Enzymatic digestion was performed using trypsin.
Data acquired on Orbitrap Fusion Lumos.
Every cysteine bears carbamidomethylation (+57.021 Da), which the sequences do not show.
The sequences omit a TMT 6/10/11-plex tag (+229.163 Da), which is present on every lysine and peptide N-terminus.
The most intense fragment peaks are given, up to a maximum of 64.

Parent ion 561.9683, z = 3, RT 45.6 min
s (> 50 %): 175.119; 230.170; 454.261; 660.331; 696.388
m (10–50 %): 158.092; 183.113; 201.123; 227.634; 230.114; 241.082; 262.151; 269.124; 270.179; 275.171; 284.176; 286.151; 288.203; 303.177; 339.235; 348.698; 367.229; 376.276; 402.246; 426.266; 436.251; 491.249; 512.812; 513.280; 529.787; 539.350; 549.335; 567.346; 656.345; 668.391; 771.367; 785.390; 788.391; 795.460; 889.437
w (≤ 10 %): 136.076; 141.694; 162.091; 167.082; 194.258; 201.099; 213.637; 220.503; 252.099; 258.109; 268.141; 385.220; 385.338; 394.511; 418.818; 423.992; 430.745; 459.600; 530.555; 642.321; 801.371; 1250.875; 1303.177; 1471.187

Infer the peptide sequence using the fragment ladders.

The precursor ion (m/z 561.9683, charge 3+) has a neutral mass of 1682.883 Da.

y ions in order from the C-terminus, measured from water plus a proton (19.018):
y1 175.119: +156.101 = R
y2 303.177: +128.058 = Q
y3 402.246: +99.069 = V
y5 660.331: +258.085 = possibly E + E
y6 788.391: +128.060 = Q
y7 889.437: +101.046 = T
Delta mass, final y ion to intact peptide (MH+): 794.45 = an unassigned stretch

The b ions, taken from the N-terminus, build up from a proton (1.007):
b1 367.229: +366.222 = H with the terminal +229.16
b2 454.261: +87.032 = S
b3 567.346: +113.085 = L/I
b4 696.388: +129.042 = E
b5 795.460: +99.072 = V

Combined: HSLEVTQ[gap 258.085]VQR. These steps give only the mass of each gap. L stands for leucine or isoleucine, which have the same mass.

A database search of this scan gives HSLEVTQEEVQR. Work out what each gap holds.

EE accounts for the 258.085 gap (calc. 258.085).
The peptide's calculated mass is 1682.879 Da.

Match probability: 0.99
Peaks accounted for: 158.09 y(1)-NH3 | 175.12 y(1) | 183.11 int. SL-H2O | 201.12 int. SL | 227.63 b(2) 2+ | 230.11 int. TQ | 230.17 tag ion | 258.11 int. QE | 275.17 b(3)-H2O 2+ | 284.18 b(3) 2+ | 286.15 y(2)-NH3 | 303.18 y(2) | 339.24 a(1) | 348.70 b(4) 2+ | 367.23 b(1) | 385.22 y(3)-NH3 | 402.25 y(3) | 426.27 a(2) | 436.25 b(2)-H2O | 454.26 b(2) | 513.28 y(4)-H2O | 539.35 a(3) | 549.34 b(3)-H2O | 567.35 b(3) | 642.32 y(5)-H2O | 660.33 y(5) | 668.39 a(4) | 696.39 b(4) | 771.37 y(6)-NH3 | 788.39 y(6) | 795.46 b(5) | 889.44 y(7)